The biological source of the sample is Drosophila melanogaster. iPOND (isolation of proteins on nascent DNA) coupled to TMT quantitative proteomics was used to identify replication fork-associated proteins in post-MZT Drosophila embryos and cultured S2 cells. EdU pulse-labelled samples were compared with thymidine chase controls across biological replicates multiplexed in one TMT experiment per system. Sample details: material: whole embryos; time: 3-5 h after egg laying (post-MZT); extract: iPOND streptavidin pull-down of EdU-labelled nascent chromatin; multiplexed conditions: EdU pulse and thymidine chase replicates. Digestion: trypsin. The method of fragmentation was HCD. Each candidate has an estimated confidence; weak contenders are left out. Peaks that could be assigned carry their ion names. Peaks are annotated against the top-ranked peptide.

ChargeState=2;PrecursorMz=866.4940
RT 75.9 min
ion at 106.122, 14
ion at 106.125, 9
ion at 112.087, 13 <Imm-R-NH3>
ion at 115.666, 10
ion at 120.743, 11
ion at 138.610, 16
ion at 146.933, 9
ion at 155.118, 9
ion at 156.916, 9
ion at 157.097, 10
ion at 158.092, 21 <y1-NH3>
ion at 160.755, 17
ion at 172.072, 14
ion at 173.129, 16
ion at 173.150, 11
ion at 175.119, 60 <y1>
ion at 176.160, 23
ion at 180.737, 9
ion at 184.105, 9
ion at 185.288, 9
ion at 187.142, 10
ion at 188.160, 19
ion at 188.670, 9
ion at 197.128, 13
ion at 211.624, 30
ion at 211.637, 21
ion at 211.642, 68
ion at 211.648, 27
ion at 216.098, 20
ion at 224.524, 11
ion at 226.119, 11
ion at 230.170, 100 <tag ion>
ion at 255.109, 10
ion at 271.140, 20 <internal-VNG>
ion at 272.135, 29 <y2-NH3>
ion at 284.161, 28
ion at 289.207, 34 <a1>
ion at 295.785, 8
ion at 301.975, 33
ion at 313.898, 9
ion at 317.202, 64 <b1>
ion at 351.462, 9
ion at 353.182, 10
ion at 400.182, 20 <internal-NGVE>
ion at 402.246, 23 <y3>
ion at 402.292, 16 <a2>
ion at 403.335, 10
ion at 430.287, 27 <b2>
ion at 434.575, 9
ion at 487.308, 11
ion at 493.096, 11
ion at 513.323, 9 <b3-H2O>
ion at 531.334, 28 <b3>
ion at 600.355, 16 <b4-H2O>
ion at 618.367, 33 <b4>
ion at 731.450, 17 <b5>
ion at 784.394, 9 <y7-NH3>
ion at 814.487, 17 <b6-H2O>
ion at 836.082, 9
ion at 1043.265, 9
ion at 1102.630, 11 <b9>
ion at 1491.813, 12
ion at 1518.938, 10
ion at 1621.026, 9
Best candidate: (+229.16)-SLTSLTVNGVEINR
Probability: 0.99
PTMs: a TMT 6/10/11-plex tag on the N-terminus; Monoisotopic mass: 1730.9730 Da; Mass error: +0.3 ppm; Bonds covered: 8 of 13; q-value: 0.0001; Organism: Drosophila melanogaster; Observed mass: 1730.973 Da; Residues the ladder does not order: T6-G9, V10-E11, I12-N13